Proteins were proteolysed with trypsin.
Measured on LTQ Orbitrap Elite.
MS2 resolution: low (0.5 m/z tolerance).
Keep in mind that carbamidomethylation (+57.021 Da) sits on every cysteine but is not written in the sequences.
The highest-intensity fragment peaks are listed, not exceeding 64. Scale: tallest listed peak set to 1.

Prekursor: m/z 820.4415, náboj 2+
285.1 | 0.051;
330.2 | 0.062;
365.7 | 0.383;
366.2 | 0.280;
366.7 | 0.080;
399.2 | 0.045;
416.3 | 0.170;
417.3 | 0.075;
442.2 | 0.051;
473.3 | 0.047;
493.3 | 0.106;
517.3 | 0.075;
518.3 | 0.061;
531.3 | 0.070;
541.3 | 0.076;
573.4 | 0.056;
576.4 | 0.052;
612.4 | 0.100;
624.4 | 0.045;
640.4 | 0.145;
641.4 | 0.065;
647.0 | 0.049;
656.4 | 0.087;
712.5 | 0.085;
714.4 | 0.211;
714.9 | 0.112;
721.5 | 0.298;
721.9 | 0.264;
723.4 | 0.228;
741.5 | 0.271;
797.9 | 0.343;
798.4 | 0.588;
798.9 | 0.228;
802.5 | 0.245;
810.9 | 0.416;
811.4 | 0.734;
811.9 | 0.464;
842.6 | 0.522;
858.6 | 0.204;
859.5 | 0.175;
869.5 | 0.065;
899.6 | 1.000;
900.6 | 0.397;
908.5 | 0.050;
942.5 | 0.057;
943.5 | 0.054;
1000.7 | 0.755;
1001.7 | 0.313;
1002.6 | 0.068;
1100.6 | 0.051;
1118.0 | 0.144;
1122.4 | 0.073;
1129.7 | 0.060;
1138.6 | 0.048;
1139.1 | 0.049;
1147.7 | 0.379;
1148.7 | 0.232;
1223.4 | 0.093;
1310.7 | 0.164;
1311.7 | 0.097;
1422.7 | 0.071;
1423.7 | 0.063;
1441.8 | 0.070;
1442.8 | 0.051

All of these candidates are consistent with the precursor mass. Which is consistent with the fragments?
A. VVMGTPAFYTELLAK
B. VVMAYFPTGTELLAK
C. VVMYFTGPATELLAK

The answer is C. Series b and y, matched ions: 8 for A, 8 for B and 14 for C.

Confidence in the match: 0.99
Explained peaks:
- 330.2: b3
- 493.3: b4
- 573.4: y5
- 612.4: a5
- 640.4: b5
- 641.4: b5 M+1
- 712.5: y13-H2O++
- 721.5: y13++
- 723.4: b6-H2O
- 741.5: b6
- 798.4: b7
- 811.4: p-H2O++
- 842.6: y8
- 899.6: y9
- 900.6: y9 M+1
- 1000.7: y10
- 1001.7: y10 M+1
- 1129.7: y11-H2O
- 1147.7: y11
- 1148.7: y11 M+1
- 1310.7: y12
- 1311.7: y12 M+1
- 1422.7: b13
- 1441.8: y13
- 1442.8: y13 M+1